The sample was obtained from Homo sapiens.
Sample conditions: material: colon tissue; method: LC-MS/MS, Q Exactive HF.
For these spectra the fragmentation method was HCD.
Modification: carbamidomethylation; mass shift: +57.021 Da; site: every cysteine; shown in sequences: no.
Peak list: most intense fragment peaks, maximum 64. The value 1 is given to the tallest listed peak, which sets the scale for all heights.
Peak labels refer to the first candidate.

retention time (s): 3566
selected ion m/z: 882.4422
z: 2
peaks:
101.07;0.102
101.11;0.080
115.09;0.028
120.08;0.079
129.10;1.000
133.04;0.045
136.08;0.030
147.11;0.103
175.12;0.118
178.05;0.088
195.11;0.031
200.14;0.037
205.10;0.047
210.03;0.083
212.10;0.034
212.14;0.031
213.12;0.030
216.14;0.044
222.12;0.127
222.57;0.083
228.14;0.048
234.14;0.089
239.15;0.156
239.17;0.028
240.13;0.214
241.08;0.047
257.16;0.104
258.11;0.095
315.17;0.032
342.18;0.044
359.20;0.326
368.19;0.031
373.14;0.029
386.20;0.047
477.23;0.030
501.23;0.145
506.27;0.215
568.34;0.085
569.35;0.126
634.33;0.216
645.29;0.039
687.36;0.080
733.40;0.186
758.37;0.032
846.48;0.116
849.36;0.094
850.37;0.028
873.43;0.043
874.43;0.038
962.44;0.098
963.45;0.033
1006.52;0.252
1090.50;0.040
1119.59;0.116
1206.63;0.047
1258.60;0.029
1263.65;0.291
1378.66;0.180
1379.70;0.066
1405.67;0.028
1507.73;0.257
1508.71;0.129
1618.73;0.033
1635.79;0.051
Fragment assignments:
| m/z | ion |
|---|---|
| 175.12 | y1+ |
| 359.20 | y3+ |
| 506.27 | y4+ |
| 634.33 | y5+ |
| 733.40 | y6+ |
| 846.48 | y7+ |
| 1006.52 | y8+ |
| 1119.59 | y9+ |
| 1206.63 | y10+ |
| 1263.65 | y11+ |
| 1378.66 | y12+ |
| 1507.73 | y13+ |
| 1635.79 | y14+ |
| 257.16 | b2+ |
| 386.20 | b3+ |
| 501.23 | b4+ |
| 645.29 | b6+ |
| 758.37 | b7+ |
| 1258.60 | b11+ |
| 1405.67 | b12+ |
| 342.18 | y3-NH3+ |
| 1618.73 | y14-NH3+ |
| 239.15 | b2-H2O+ |
| 240.13 | b2-NH3+ |
| 368.19 | b3-H2O+ |
| 101.11 | a1+ |
| 873.43 | precursor-H2O++ |
| 200.14 | internal VQ-CO |
| 228.14 | internal VQ |
| 258.11 | internal QE |
| 373.14 | internal QED |
| 101.07 | immonium Q |
| 120.08 | immonium F |
| 133.04 | immonium C(cam) |
Peptide call: KQEDGSLCLVQFPSR (prob. 0.99)
Elemental formula: C75H122N22O25S
Calculated mass: 1762.8672 Da
Error: +1.5 ppm
Share of listed intensity explained: 58%
Bonds covered: 13 of 14
Taxon: Homo sapiens